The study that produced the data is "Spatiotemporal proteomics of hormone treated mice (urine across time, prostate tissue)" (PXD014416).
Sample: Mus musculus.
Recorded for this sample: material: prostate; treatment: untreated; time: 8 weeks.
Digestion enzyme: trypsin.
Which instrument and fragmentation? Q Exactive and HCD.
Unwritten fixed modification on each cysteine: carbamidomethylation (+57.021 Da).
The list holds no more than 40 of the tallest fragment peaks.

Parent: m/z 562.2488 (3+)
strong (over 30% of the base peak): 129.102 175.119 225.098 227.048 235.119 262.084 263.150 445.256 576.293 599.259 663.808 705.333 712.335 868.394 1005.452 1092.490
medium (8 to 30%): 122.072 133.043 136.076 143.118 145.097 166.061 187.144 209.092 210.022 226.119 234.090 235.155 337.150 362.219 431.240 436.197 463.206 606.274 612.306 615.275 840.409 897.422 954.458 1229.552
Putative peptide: TCPPHSHYELCQR
Estimated probability: 99%
Modified residues: only the fixed ones | Share of listed intensity explained: 57% | Backbone bonds with an ion: 10 of 12 | Species: Mus musculus | Stretches of unproven order: T1-C2, C11-Q12
Ion assignments:
mz,ion
235.119,internal PH
712.335,y11^2
1092.490,y8
175.119,y1
868.394,y6
1005.452,y7
663.808,y10^2
705.333,y5
225.098,internal HS
262.084,b2
576.293,y4
1229.552,y9
615.275,y9^2
234.090,a2
606.274,y9-18^2
133.043,immonium C(cam)
463.206,y3
136.076,immonium Y